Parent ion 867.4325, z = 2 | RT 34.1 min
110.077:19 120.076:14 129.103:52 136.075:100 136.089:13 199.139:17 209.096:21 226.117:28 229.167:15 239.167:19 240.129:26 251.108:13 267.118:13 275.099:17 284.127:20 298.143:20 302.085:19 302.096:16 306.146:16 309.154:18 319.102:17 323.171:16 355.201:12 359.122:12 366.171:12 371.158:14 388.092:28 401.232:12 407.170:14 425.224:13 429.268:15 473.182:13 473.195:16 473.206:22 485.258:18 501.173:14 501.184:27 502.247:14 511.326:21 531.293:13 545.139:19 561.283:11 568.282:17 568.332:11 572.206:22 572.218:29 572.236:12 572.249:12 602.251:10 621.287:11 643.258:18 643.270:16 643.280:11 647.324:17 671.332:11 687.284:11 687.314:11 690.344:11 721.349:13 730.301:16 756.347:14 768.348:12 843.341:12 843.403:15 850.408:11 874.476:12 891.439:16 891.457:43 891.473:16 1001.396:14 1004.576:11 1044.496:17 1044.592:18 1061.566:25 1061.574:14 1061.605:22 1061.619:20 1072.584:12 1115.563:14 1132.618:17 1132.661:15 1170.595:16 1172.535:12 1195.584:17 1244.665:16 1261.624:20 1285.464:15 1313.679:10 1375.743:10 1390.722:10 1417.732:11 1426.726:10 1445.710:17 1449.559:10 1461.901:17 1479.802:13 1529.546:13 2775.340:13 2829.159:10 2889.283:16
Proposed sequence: DDIEEAGIVAREFGVN - 90%
Modifications: none
Molecular formula: C74H116N20O28
Monoisotopic mass: 1732.8268 Da
Precursor error: +13.6 ppm
Matched intensity: 15%
Backbone bonds with an ion: 8 of 15
Protein's organism: Homo sapiens
Residues whose order the peaks leave open: D1-I3, V9-A10, R11-F13, G14-N16
Marked peaks: 721.35 (y6); 891.47 (y8); 1004.58 (y9); 1061.57 (y10); 531.29 (y10++); 1132.62 (y11); 1261.62 (y12); 1390.72 (y13); 473.18 (b4); 602.25 (b5); 730.30 (b7); 843.40 (b8); 1445.71 (b13); 874.48 (y8-NH3); 1044.59 (y10-NH3); 1115.56 (y11-NH3); 1244.67 (y12-NH3); 687.31 (y13-NH3++)

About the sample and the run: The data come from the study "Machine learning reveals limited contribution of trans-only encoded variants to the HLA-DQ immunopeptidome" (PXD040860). Source species: Homo sapiens. The sample: run type: fraction series; strain: IHW09090; material: HLA-homozygous B lymphoblastoid cells; medium: RPMI with 15% fetal bovine serum and sodium pyruvate; extract: HLA-DQ-bound peptides (SPVL3 antibody affinity eluate); fraction: RP-HPLC fraction 25. Protease digestion: not performed. Analysis was carried out on TripleTOF 5600.